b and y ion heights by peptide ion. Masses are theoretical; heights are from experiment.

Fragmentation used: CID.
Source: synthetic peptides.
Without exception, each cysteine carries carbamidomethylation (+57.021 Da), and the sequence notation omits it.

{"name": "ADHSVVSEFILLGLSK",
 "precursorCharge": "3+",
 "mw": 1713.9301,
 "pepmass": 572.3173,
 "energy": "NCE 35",
 "MZ": [187.071, 234.145, 259.171, 305.153, 315.713, 324.130, 347.229, 372.255, 404.250, 411.162, 413.190, 445.789, 486.725, 510.231, 510.310, 517.334, 543.267, 553.826, 603.361, 609.299, 630.419, 684.862, 696.331, 696.411, 741.404, 743.503, 764.940, 784.920, 822.454, 825.374, 890.571, 972.442, 1019.614, 1085.526, 1106.646, 1198.610, 1311.694, 1368.716],
 "ab": [0.01, 0.11, 0.01, 0.01, 0.02, 0.01, 0.13, 0.10, 1.00, 0.01, 0.06, 0.15, 0.35, 0.03, 0.03, 0.59, 0.55, 0.04, 0.01, 0.07, 0.77, 0.37, 0.03, 0.03, 0.32, 0.30, 0.01, 0.20, 0.01, 0.12, 0.10, 0.20, 0.01, 0.08, 0.01, 0.04, 0.01, 0.01],
 "ion": ["b2", "y2", "y5 2+", "b6 2+", "y6 2+", "b3", "y3", "y7 2+", "y4", "b4", "b8 2+", "y8 2+", "b9 2+", "b5", "y9 2+", "y5", "b10 2+", "y10 2+", "y11 2+", "b6", "y6", "b13 2+", "b7", "y13 2+", "b14 2+", "y7", "y14 2+", "b15 2+", "y15 2+", "b8", "y8", "b9", "y9", "b10", "y10", "b11", "b12", "b13"]}

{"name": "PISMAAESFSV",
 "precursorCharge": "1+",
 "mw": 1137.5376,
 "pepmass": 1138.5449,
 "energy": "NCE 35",
 "MZ": [352.187, 429.217, 439.219, 500.254, 568.261, 571.291, 639.298, 700.333, 710.336, 787.365, 841.376, 928.408, 934.434, 1021.466, 1041.492],
 "ab": [0.01, 0.05, 0.01, 0.14, 0.01, 0.24, 0.05, 0.70, 0.06, 1.00, 0.09, 0.12, 0.66, 0.70, 0.01],
 "ion": ["y3", "b4", "y4", "b5", "y5", "b6", "y6", "b7", "y7", "b8", "y8", "y9", "b9", "b10", "y10"]}

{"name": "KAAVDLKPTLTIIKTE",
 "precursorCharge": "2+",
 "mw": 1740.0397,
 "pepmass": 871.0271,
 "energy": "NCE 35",
 "MZ": [249.108, 271.176, 370.245, 377.203, 412.255, 462.779, 485.272, 490.287, 508.305, 519.321, 572.353, 598.356, 603.371, 626.387, 682.929, 686.408, 704.419, 726.451, 746.977, 771.461, 797.501, 806.980, 817.503, 823.504],
 "ab": [0.01, 0.01, 0.07, 0.13, 0.02, 0.01, 0.18, 0.08, 0.03, 0.02, 0.01, 0.25, 0.07, 0.24, 0.41, 0.02, 0.06, 0.35, 0.53, 0.09, 1.00, 0.17, 0.03, 0.01],
 "ion": ["y2", "b3", "b4", "y3", "b8 2+", "b9 2+", "b5", "y4", "y9 2+", "b10 2+", "y10 2+", "b6", "y5", "b12 2+", "b13 2+", "y12 2+", "y6", "b7", "b14 2+", "y14 2+", "b15 2+", "y15 2+", "y7", "b8"]}